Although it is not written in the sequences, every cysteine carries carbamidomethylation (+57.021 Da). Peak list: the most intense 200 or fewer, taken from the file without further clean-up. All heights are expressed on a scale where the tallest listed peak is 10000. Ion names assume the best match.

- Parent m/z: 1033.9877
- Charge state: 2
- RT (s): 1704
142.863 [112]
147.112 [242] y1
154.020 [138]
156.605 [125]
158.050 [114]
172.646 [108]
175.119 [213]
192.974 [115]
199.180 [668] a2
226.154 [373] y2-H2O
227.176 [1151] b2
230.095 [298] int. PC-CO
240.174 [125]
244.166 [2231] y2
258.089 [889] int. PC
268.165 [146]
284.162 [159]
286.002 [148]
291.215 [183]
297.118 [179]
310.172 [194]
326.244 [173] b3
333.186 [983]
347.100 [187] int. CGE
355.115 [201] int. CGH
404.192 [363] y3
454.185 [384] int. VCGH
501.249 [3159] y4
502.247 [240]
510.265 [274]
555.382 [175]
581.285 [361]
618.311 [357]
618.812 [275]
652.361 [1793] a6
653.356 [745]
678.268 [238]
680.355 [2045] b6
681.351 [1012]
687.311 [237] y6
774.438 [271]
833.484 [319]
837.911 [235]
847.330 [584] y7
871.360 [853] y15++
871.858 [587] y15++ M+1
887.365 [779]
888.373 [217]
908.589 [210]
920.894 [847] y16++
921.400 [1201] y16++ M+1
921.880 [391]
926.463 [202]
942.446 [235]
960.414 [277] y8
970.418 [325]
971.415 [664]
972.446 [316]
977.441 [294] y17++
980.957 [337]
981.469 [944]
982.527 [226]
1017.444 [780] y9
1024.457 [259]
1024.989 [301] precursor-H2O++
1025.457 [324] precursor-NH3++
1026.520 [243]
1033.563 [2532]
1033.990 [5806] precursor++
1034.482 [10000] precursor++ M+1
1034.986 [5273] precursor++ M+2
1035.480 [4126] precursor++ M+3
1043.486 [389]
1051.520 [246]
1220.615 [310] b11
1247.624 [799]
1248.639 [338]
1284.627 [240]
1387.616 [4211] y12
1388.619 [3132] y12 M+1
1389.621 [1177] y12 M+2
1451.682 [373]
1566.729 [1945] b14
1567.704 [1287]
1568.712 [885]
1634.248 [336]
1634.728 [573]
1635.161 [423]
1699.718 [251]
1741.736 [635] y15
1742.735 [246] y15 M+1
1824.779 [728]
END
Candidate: LLVCGHPCIGLCGEPCPK, near certain, 99%
Error: +1.9 ppm | Cleavages seen: 12 of 17 | Protein match: NFX1-type zinc finger-containing protein 1 (ZNFX1, Q9P2E3) | Taxon: Homo sapiens | Measured neutral mass: 2065.961 Da

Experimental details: Species sampled: Homo sapiens. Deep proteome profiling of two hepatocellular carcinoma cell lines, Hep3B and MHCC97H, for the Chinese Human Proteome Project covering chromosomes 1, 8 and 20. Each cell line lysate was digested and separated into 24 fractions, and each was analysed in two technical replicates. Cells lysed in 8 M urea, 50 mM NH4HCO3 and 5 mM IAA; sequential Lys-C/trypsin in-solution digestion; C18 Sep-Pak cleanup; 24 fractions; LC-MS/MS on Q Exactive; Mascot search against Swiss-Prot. Sample details: run type: fraction series; strain: MHCC97H; material: cells; health: hepatocellular carcinoma; method: Q Exactive, data-dependent LC-MS/MS; fraction: fraction 13. Fragmentation was done with HCD.